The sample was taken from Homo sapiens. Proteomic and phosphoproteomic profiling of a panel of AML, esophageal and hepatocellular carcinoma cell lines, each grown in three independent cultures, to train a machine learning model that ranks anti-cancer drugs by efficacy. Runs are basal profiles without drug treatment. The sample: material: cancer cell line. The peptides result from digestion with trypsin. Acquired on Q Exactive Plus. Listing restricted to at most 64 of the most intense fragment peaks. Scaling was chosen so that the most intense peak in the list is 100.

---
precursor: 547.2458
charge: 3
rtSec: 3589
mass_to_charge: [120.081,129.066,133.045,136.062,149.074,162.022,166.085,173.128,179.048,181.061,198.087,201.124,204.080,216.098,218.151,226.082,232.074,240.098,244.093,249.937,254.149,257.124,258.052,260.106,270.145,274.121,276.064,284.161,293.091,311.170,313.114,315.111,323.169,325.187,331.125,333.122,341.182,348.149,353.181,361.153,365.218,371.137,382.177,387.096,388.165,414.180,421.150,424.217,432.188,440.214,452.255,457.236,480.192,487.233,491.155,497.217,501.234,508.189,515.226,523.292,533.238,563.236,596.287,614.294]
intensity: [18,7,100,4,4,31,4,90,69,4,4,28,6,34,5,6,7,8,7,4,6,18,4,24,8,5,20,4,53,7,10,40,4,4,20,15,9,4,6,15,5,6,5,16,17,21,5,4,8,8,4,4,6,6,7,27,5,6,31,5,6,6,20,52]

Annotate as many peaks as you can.
y1 +C[+57.0215] 179.05 | y2 +N 293.09 | y3 +Q 421.15 | b2 +SL 201.12 | b3 +C[+57.0215] 361.15 | b4 +A 432.19 | b5 +T 533.24 | y2-17 276.06 | y4-17 491.16 | b4-18 414.18 | b5-18 515.23 | b6-18 614.29 | a2 173.13 | internal SQ-18 198.09 | internal C[+57.0215]A-28 204.08 | internal SQ 216.10 | internal C[+57.0215]A 232.07 | internal QQ 257.12 | internal MQ 260.11 | internal LC[+57.0215] 274.12 | internal C[+57.0215]AT-18 315.11 | internal C[+57.0215]AT 333.12 | internal MQQ 388.17 | internal QQLS 457.24 | internal VMQQ 487.23

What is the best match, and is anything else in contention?
SLC[+57.0215]ATVMQQLSQNC[+57.0215]
Probability: 0.99

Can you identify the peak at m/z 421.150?
m/z 421.150 represents y3, namely the last 3 residues (QNC), charge 1+.

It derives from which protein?
Replication factor C subunit 4 (RFC4, P35249), residues 350 to 363.

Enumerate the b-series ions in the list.
b2, b3, b4 and b5.

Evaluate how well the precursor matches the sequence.
The calculated m/z equals 547.2461; accordingly, the error equals -0.5 ppm.